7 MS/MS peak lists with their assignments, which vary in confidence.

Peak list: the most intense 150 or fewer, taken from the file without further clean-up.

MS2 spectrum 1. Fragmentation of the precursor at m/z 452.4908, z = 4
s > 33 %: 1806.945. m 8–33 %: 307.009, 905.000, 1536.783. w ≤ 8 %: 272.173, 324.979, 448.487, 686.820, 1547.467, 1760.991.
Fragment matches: 272.173 = y2 +PR, 1806.945 = p
ID: SIDKDLGLGYLC(cam)SIPR
Match probability: 50%
Not ruled out: other (50%)
Measured neutral mass: 1805.934 Da

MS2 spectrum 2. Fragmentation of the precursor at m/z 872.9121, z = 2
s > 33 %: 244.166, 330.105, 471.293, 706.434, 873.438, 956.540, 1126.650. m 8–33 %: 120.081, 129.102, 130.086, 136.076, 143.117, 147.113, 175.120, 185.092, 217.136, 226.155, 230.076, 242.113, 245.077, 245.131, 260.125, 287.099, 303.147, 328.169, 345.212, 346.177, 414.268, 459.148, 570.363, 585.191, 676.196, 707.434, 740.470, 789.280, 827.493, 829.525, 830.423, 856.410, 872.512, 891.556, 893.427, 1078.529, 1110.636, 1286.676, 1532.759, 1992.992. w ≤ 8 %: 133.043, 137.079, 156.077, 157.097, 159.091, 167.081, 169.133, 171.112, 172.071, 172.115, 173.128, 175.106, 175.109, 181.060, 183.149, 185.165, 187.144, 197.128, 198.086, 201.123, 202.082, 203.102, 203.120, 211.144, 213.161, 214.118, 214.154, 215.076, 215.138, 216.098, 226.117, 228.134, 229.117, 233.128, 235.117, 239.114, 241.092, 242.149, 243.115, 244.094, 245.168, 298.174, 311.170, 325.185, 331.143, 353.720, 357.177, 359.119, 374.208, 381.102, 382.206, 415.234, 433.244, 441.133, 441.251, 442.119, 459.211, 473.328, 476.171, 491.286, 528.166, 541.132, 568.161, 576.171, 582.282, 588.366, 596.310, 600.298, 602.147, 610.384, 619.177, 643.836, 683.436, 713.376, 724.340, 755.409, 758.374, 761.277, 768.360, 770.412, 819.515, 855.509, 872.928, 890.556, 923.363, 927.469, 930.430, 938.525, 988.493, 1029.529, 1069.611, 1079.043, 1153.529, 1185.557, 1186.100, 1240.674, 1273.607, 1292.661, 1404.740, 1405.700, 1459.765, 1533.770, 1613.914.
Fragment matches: none made
ID: none found
Measured neutral mass: 1743.810 Da

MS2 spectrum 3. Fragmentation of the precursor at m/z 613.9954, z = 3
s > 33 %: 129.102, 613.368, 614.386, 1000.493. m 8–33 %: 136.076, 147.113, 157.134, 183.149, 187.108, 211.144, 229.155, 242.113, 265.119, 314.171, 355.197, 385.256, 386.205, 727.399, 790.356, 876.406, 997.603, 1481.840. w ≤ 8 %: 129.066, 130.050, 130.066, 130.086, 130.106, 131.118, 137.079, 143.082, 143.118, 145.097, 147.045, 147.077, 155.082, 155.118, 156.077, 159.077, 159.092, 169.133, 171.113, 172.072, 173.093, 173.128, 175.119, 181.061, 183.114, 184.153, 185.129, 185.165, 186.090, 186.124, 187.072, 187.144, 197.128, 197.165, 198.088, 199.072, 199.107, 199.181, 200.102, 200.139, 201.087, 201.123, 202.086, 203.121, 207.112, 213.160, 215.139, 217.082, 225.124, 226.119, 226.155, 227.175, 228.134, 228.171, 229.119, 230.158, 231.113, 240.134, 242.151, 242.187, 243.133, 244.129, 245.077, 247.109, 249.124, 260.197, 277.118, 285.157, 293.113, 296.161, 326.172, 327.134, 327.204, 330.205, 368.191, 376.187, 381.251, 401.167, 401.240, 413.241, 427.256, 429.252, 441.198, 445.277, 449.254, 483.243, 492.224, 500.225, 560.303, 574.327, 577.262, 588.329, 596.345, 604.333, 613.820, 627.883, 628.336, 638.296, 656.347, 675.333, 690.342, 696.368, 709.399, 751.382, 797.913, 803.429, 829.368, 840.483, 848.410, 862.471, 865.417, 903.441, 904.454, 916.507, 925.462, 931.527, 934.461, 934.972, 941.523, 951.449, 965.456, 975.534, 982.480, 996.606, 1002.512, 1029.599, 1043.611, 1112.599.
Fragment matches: 147.113 = y1 +K, 560.303 = y5, 675.333 = y6 +D, 790.356 = y7 +D, 903.441 = y8 +L, 1000.493 = y9 +P, 228.171 = b2 +VK, 727.399 = b7, 840.483 = b8 +I, 129.102 = y1-18, 130.086 = y1-17, 244.129 = y2-17, 982.480 = y9-18, 211.144 = b2-17, 155.118 = b3-18(2+), 381.251 = b4-17, 355.197 = b7-18(2+), 574.327 = b11-18(2+), 296.161 = EAI-18 internal, 314.171 = EAI internal, 326.172 = PLD internal, 401.167 = AEEA internal, 441.198 = PLDD internal
ID: VKVAEEAIPLDDGELNK
Match probability: 98%
Not ruled out: none found
Theoretical neutral mass: 1838.9626 Da
Measured neutral mass: 1838.964 Da

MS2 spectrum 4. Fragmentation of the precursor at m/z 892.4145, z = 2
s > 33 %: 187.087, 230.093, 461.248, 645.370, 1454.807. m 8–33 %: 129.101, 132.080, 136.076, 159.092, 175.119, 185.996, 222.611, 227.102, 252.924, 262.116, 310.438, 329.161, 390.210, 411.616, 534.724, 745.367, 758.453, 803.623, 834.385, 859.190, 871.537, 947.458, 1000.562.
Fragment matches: none made
ID: no confident match
Measured neutral mass: 1782.814 Da

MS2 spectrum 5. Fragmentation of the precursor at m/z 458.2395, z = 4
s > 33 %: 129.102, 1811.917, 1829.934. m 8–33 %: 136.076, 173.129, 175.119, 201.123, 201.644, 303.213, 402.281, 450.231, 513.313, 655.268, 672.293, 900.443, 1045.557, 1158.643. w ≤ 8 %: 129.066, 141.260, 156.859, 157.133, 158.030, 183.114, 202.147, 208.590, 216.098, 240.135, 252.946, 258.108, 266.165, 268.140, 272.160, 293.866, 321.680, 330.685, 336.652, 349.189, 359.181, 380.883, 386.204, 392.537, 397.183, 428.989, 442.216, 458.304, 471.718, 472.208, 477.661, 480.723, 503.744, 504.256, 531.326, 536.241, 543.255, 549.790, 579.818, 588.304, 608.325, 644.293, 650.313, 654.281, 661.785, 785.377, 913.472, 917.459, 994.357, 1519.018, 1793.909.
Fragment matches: none made
ID: unknown
Measured neutral mass: 1828.929 Da

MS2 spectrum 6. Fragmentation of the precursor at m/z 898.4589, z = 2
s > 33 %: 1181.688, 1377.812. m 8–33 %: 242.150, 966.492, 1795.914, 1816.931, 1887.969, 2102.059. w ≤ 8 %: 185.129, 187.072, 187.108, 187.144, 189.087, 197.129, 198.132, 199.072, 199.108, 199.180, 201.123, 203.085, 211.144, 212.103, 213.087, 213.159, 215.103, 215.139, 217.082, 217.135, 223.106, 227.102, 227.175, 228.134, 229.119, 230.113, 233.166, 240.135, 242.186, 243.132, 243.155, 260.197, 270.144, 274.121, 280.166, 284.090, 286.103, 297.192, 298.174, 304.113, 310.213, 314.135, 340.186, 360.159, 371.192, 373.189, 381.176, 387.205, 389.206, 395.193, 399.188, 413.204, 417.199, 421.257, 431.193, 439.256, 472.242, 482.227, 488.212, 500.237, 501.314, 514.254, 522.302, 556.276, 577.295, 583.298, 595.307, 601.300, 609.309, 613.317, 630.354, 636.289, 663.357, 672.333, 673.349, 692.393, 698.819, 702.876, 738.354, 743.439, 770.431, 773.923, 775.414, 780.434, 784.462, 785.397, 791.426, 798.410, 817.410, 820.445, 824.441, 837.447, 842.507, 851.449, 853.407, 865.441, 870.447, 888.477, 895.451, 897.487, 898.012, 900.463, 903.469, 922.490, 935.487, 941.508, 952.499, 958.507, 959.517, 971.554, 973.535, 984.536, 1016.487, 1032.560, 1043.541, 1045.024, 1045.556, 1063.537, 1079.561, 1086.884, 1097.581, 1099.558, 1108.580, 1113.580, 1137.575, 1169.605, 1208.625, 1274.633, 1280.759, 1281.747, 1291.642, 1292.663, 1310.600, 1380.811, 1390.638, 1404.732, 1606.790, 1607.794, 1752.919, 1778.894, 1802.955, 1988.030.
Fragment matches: none made
ID: not identified
Measured neutral mass: 1794.903 Da

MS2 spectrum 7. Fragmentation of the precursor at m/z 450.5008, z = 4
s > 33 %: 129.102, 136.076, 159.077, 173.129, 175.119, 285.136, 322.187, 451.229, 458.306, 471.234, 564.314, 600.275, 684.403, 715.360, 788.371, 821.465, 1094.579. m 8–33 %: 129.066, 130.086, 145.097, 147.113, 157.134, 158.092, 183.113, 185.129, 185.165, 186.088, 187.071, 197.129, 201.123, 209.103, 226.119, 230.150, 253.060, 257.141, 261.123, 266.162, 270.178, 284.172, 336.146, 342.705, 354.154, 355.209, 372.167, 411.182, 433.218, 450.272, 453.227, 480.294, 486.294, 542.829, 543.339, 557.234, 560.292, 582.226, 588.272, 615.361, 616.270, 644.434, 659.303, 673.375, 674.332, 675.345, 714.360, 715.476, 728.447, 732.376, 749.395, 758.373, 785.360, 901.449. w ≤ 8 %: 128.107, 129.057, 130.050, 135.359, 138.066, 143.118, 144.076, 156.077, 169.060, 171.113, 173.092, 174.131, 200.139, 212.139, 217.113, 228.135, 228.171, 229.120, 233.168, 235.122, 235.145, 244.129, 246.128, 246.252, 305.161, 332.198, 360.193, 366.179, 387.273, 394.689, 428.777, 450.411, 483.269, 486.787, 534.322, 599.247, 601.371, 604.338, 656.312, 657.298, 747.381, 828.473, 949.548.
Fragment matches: 147.113 = y1 +K, 284.172 = y2 +H, 355.209 = y3 +A, 615.361 = y5 +FL, 728.447 = y6 +I, 428.777 = y7(2+) +K, 542.829 = y9(2+) +LD, 616.270 = b5, 129.102 = y1-18, 130.086 = y1-17, 266.162 = y2-18, 534.322 = y9-17(2+), 599.247 = b5-17, 588.272 = a5
ID: NTRDEVLDKIFLAHK
Match probability: 90%
Not ruled out: none found
Theoretical neutral mass: 1797.9737 Da
Measured neutral mass: 1797.974 Da

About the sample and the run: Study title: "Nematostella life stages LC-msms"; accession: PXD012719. Derived from Nematostella vectensis. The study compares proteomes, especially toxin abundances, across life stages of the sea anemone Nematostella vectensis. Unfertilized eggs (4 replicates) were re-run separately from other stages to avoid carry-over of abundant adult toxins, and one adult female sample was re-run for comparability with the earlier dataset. Digestion protease: trypsin. The measurements were made on Q Exactive. The peak lists were processed by MaxQuant, which moves fragments of known charge to their 1+ m/z.